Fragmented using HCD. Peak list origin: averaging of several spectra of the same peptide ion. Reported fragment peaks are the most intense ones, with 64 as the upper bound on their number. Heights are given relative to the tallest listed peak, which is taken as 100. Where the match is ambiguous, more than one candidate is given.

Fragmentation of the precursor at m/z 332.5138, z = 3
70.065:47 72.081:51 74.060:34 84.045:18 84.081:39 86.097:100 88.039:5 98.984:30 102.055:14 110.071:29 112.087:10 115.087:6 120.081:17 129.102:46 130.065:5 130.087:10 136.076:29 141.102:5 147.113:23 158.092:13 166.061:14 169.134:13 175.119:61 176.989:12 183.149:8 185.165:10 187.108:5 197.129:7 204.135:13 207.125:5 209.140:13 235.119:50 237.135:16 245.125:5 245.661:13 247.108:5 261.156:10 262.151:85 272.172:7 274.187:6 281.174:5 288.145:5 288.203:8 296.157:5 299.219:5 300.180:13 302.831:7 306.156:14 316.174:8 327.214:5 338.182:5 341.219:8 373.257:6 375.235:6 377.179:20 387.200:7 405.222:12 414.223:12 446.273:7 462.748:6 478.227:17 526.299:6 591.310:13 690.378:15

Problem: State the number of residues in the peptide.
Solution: Length: 9 residues.

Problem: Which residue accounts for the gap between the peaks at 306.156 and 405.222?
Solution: The residue mass of valine (V) is 99.068, which matches the gap of 99.066.

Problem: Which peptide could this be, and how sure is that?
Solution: APHVLTDSR (99%)

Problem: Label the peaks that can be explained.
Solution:
m/z 70.065: imm. P
m/z 72.081: imm. V
m/z 74.060: imm. T
m/z 86.097: imm. L/I
m/z 88.039: imm. D
m/z 110.071: imm. H
m/z 112.087: imm. R-NH3
m/z 141.102: a2
m/z 158.092: y1-NH3
m/z 175.119: y1
m/z 207.125: int. PH-CO
m/z 209.140: int. HV-CO
m/z 235.119: int. PH
m/z 237.135: int. HV
m/z 245.125: y2-NH3
m/z 262.151: y2
m/z 288.145: b3-H2O
m/z 296.157: y5 2+
m/z 306.156: b3
m/z 377.179: y3
m/z 405.222: b4
m/z 414.223: y7 2+
m/z 462.748: y8 2+
m/z 478.227: y4
m/z 591.310: y5
m/z 690.378: y6

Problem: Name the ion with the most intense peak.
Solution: The ion imm. L/I gives the peak at m/z 86.097; it corresponds to the immonium ion of leucine or isoleucine.